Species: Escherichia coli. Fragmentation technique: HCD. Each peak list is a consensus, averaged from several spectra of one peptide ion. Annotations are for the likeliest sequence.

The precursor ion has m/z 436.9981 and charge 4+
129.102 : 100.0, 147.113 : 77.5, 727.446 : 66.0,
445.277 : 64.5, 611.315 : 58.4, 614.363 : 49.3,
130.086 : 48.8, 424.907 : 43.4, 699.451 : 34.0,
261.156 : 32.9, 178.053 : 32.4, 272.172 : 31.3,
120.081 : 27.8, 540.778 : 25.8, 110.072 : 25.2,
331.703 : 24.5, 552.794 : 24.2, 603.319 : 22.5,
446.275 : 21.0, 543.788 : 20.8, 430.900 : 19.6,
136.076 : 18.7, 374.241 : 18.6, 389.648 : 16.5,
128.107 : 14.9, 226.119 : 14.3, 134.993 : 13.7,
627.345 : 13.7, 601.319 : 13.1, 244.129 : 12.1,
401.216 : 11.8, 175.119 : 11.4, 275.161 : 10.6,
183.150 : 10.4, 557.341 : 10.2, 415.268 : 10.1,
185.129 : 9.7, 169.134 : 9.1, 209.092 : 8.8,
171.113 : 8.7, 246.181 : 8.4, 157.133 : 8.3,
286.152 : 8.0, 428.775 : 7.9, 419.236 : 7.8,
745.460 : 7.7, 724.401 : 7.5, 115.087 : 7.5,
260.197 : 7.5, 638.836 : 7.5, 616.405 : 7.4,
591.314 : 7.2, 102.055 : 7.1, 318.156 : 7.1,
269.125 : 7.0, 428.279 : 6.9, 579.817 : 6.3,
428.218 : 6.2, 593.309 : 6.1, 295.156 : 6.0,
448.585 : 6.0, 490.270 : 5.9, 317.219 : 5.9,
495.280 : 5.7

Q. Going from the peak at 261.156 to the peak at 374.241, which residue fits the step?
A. Taking the difference yields 113.085, in agreement with leucine or isoleucine (L/I), residue mass 113.084.

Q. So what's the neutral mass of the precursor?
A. 1743.963 Da, from (m/z − 1.00728) × 4.

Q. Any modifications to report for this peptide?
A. No, none to report.

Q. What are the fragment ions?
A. y1 +K 147.113 | y2 +N 261.156 | y3 +L 374.241 | y4 +A 445.277 | b2 +ER 286.152 | b5 +PID 611.315 | b6 +I 724.401 | b8++ +HK 495.280 | b9++ +D 552.794 | b10++ +P 601.319 | b10+++ 401.216 | y1-H2O 129.102 | y1-NH3 130.086 | y2-NH3 244.129 | b2-NH3 269.125 | b5-H2O 593.309 | b9-H2O++ 543.788 | a1 102.055 | Imm-H 110.072 | y4 iso1 446.275

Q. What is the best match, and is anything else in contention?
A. {"ERPIDIHKDPVALNK": "99%"}